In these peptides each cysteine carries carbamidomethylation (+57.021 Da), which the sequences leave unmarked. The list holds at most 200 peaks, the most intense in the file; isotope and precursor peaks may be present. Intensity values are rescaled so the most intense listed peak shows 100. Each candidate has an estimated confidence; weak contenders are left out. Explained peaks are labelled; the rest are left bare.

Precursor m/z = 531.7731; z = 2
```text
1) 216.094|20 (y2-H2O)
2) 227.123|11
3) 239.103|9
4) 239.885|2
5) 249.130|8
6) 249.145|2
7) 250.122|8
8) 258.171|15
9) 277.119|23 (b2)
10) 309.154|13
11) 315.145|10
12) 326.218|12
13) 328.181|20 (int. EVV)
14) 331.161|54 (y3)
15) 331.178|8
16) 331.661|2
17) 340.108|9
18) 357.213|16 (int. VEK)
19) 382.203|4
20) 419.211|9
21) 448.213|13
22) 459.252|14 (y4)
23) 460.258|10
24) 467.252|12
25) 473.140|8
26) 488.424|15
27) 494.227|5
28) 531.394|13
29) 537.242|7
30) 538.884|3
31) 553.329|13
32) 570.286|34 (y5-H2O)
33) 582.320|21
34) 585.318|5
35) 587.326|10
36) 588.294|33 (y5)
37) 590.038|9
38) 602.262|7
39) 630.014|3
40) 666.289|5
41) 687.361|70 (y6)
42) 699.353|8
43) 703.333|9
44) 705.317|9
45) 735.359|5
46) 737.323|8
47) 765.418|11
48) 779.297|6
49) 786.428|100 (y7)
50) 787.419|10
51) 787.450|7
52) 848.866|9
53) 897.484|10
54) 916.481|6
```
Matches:
#1 FEVVEKPQS, 99%
Modifications: none
Elemental formula: C48H75N11O16
Share of listed intensity explained: 50%
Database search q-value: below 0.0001
Protein: ATP synthase peripheral stalk subunit F6, mitochondrial (ATP5PF, P02721)
Location: 100-108
Taxon: Bos taurus

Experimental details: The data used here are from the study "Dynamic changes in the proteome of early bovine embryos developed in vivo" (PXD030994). Organism of origin: Bos taurus. The enzyme used for digestion was trypsin. Data acquired on timsTOF Pro.